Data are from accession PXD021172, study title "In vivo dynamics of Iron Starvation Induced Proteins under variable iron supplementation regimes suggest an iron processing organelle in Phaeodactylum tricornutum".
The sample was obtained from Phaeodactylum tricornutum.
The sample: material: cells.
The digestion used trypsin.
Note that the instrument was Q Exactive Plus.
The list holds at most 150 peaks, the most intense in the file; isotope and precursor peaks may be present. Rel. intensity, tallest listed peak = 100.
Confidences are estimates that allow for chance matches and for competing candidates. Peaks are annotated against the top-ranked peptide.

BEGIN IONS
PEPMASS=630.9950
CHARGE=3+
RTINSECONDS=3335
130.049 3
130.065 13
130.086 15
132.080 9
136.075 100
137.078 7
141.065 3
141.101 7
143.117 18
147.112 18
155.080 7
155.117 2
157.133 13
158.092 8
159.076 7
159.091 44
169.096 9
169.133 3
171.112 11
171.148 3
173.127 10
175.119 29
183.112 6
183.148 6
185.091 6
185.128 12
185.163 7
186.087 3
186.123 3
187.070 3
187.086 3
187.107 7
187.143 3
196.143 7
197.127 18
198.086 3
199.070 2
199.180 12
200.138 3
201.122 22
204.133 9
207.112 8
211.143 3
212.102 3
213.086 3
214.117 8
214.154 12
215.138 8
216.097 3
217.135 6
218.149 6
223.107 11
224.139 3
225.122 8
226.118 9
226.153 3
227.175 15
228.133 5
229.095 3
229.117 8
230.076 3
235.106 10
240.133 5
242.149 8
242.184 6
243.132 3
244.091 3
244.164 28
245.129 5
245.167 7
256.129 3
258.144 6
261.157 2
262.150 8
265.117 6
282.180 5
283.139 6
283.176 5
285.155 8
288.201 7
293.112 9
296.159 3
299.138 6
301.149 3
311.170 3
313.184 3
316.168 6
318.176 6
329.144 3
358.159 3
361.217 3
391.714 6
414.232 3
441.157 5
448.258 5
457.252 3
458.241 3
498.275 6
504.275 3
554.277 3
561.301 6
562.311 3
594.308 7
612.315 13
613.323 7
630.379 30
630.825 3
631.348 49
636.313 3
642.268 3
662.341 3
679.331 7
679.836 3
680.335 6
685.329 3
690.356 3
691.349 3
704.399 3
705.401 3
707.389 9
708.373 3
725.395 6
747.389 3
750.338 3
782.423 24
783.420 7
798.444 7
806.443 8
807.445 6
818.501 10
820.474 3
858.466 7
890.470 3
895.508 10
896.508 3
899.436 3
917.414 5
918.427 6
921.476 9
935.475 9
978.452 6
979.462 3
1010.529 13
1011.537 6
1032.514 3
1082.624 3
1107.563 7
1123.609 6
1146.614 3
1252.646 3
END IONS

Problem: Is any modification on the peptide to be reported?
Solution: Negative.

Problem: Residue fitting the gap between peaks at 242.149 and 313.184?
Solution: Gap 71.035: alanine (A), residue mass 71.037.

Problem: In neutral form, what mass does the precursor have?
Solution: A neutral mass of 1889.963 Da follows from (m/z − 1.00728) × 3.

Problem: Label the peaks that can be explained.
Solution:
136.075  immonium Y
137.078  immonium Y M+1
158.092  y1-NH3
175.119  y1
214.154  a2
224.139  b2-H2O
225.122  b2-NH3
242.149  b2
262.150  y2
285.155  GLN internal
296.159  b3-NH3
313.184  b3
358.159  ELD internal
361.217  y3
391.714  y7²⁺
448.258  y8²⁺
458.241  b4-H2O
498.275  y4
562.311  y10²⁺
594.308  y5-H2O
612.315  y5
613.323  y5 M+1
707.389  y6-H2O
708.373  y12²⁺
725.395  y6
750.338  b6-H2O
782.423  y7
783.420  y7 M+1
895.508  y8
896.508  y8 M+1
978.452  b8-H2O
979.462  b8-H2O M+1
1010.529  y9
1011.537  y9 M+1
1123.609  y10
1252.646  y11

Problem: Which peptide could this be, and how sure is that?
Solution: QLAYYELDLGLNHVSR
ID confidence: secure

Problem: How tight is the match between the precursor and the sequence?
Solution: From the calculated m/z, 630.9951, an error of -0.2 ppm follows.

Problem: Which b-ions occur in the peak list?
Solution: b2 and b3.

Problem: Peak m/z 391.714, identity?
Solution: That's y7²⁺ at m/z 391.714, in other words the last 7 residues (GLNHVSR), charge 2+.

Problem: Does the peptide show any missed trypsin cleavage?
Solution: Zero missed sites.